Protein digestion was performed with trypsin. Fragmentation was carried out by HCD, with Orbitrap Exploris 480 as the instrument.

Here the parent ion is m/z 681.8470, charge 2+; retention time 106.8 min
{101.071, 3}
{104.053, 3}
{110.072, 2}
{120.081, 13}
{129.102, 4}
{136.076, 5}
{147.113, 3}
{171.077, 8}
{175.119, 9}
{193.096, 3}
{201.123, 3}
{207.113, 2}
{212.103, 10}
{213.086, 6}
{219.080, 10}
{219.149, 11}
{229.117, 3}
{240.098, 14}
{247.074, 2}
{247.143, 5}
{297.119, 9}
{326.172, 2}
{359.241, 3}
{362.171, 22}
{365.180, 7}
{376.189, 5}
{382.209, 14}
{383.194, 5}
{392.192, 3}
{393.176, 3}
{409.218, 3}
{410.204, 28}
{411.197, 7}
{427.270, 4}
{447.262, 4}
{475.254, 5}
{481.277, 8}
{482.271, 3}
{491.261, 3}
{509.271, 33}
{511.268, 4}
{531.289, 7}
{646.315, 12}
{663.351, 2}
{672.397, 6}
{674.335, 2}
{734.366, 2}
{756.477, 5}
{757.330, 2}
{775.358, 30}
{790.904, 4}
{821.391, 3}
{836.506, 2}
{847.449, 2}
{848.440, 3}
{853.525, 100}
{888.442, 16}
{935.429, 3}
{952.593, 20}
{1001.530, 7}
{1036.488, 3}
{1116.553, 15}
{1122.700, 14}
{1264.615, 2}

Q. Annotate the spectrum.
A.
m/z 175.12: y1+
m/z 359.24: y3+
m/z 531.29: y5+
m/z 646.32: y6+
m/z 775.36: y7+
m/z 888.44: y8+
m/z 1001.53: y9+
m/z 1116.55: y10+
m/z 247.14: b2+
m/z 362.17: b3+
m/z 475.25: b4+
m/z 219.15: a2+
m/z 447.26: a4+
m/z 376.19: internal FDL
m/z 120.08: imm. F

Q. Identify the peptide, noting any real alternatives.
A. VFDLIEN(deam)GDALR
Match confidence: 0.99

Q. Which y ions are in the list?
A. y1, y3, y5, y6, y7, y8, y9 and y10.

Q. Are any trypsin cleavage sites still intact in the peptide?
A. The peptide contains none.

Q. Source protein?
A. 2-amino-3-ketobutyrate coenzyme A ligase (kbl, Q1MDT4, Rhizobium johnstonii), residues 286 to 297; number of other genes with the same peptide: 2.

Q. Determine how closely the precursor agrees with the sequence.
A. Theory gives m/z 681.8486; the error is then -2.4 ppm.